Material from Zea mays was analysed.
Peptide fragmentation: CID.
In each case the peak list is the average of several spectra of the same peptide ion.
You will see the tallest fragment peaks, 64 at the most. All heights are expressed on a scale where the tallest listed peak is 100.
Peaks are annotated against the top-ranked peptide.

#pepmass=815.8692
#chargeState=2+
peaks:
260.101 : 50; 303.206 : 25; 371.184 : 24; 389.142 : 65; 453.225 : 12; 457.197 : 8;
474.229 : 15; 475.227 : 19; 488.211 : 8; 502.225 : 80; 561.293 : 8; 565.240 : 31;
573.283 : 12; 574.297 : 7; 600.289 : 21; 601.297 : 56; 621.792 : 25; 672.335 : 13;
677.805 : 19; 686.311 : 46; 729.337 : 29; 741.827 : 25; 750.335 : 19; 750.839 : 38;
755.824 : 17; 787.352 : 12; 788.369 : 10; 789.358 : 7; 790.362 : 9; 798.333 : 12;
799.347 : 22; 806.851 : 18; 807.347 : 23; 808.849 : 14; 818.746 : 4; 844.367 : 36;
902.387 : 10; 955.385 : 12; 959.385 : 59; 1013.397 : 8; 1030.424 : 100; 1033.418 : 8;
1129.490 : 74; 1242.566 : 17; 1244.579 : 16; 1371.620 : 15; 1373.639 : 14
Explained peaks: 303.206 (y2 +KR) | 600.289 (y4 +C[Carbamidomethyl]H) | 729.337 (y5 +E) | 844.367 (y6 +D) | 959.385 (y7 +D) | 1030.424 (y8 +A) | 1129.490 (y9 +V) | 565.240 (y9^2) | 1242.566 (y10 +I) | 621.792 (y10^2) | 1371.620 (y11 +E) | 686.311 (y11^2) | 750.335 (y12^2 +Q) | 260.101 (b2 +MQ) | 389.142 (b3 +E) | 502.225 (b4 +I) | 601.297 (b5 +V) | 672.335 (b6 +A) | 787.352 (b7 +D) | 902.387 (b8 +D) | 677.805 (y11-NH3^2) | 741.827 (y12-NH3^2) | 1013.397 (b9-H2O) | 474.229 (a4) | 806.851 (p-H2O^2) | 807.347 (p-NH3^2) | 371.184 (int. QEI) | 788.369 (b7+i)
Top hit: MQEIVADDEC[Carbamidomethyl]HKR (very strong)
PTMs: carbamidomethylation on C10
Calculated monoisotopic mass: 1629.7239 Da
Cleavages seen: 10 of 12
Residues the ladder does not order: C10-H11, K12-R13